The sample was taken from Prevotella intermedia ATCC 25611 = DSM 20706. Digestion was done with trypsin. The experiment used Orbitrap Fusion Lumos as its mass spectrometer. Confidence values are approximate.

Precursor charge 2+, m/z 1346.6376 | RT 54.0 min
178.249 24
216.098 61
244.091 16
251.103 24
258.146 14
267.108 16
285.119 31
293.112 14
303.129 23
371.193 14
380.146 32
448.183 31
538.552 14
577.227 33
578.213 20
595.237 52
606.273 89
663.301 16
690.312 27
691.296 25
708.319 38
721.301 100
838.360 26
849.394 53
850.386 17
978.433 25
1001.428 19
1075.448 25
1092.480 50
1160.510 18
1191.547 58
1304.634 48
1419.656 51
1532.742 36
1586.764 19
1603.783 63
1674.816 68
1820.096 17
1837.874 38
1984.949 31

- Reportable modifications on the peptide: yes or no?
  Yes, as follows: deamidation on N18.

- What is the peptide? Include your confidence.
  NTSYEIFYAALDIVNEKN(+0.98)SDQEK 98%

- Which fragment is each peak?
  {"b2": 216.098, "internal NE": 244.091, "internal SY": 251.103, "y2-H2O": 258.146, "b3-H2O": 285.119, "internal YE": 293.112, "b3": 303.129, "internal AALD": 371.193, "internal SYE": 380.146, "b4-H2O": 448.183, "b5-H2O": 577.227, "b5-NH3": 578.213, "b5": 595.237, "y5": 606.273, "b6-H2O": 690.312, "b6-NH3": 691.296, "b6": 708.319, "y6": 721.301, "b7-NH3": 838.360, "y7": 849.394, "y8": 978.433, "b8-NH3": 1001.428, "y9-NH3": 1075.448, "y9": 1092.480, "y10": 1191.547, "y11": 1304.634, "y12": 1419.656, "y13": 1532.742, "y14-NH3": 1586.764, "y14": 1603.783, "y15": 1674.816, "y16": 1837.874, "y17": 1984.949}

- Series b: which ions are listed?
  b2, b3, b5 and b6.

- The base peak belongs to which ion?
  m/z 721.301 is assigned as y6, that is, the last 6 residues (NSDQEK), charge 1+.